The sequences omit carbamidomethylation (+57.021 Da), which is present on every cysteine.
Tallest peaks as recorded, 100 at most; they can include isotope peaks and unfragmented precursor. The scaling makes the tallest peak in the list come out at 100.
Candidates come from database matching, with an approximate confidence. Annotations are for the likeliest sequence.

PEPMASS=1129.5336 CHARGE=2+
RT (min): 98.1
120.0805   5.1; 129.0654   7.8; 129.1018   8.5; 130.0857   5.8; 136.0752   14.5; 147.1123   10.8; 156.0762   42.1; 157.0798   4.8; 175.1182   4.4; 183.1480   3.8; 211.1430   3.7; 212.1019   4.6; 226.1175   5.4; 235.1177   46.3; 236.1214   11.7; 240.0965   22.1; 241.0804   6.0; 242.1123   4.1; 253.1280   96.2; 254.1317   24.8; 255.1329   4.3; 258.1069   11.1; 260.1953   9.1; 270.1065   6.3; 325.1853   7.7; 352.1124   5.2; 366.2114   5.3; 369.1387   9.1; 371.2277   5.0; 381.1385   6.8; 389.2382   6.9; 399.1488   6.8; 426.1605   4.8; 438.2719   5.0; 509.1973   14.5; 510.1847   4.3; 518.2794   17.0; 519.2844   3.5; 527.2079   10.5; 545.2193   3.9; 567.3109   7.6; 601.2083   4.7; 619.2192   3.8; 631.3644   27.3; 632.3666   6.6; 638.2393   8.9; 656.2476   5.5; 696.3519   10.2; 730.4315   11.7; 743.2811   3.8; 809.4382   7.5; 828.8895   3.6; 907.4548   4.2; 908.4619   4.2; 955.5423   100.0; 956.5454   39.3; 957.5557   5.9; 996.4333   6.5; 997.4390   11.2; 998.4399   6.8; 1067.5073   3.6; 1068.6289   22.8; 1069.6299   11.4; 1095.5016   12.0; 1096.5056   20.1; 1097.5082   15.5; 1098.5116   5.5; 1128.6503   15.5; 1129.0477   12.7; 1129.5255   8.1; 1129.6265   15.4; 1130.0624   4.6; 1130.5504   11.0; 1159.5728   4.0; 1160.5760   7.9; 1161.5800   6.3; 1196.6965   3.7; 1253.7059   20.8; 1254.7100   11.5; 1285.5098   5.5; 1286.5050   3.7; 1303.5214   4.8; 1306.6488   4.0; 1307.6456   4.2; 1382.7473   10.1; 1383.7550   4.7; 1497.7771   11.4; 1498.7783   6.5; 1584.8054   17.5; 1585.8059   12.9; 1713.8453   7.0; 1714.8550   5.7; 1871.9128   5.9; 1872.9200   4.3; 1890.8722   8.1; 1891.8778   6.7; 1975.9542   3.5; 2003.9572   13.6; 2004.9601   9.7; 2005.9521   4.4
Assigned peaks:
y1-18: 129.1018
y1-17: 130.0857
y1: 147.1123
LP-28 internal: 183.1480
LP internal: 211.1430
PQ internal: 226.1175
b2-18: 240.0965
b2-17: 241.0804
b2: 258.1069
y2: 260.1953
PQV internal: 325.1853
b3-18: 369.1387
y3-18: 371.2277
y3: 389.2382
b4-18: 426.1605
LPQV internal: 438.2719
y4: 518.2794
y4 M+1: 519.2844
b5-18: 527.2079
b5: 545.2193
PQVLE internal: 567.3109
y5: 631.3644
y5 M+1: 632.3666
b6-18: 656.2476
PQVLEE internal: 696.3519
y6: 730.4315
b7-18: 743.2811
y8: 955.5423
y8 M+1: 956.5454
y8 M+2: 957.5557
y9: 1068.6289
y9 M+1: 1069.6299
prec(2+): 1129.5255
y11: 1253.7059
y11 M+1: 1254.7100
b12-18: 1285.5098
b12-18 M+1: 1286.5050
b12: 1303.5214
y12: 1382.7473
y12 M+1: 1383.7550
y13: 1497.7771
y13 M+1: 1498.7783
y14: 1584.8054
y14 M+1: 1585.8059
y15: 1713.8453
y15 M+1: 1714.8550
y17: 1871.9128
y17 M+1: 1872.9200
Suggested sequence: EQEGTESDEGQLPQVLEELK
Conf.: very high, 99%
Modifications: none; Calculated monoisotopic mass: 2257.0598 Da; Precursor mass error: -3.2 ppm; Matched intensity: 49%; From protein: Obscurin (Obscn, A2AAJ9); Location: 6197-6216; Neutral mass: 2257.053 Da

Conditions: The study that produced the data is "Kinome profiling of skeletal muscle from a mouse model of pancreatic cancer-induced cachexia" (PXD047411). The sample was taken from Mus musculus. Sample conditions: strain: C57BL/6J; material: quadriceps muscle; extract: multiplexed kinase inhibitor bead enrichment. Protein cleavage by trypsin. Tandem mass spectra were obtained on Q Exactive HF by means of HCD fragmentation.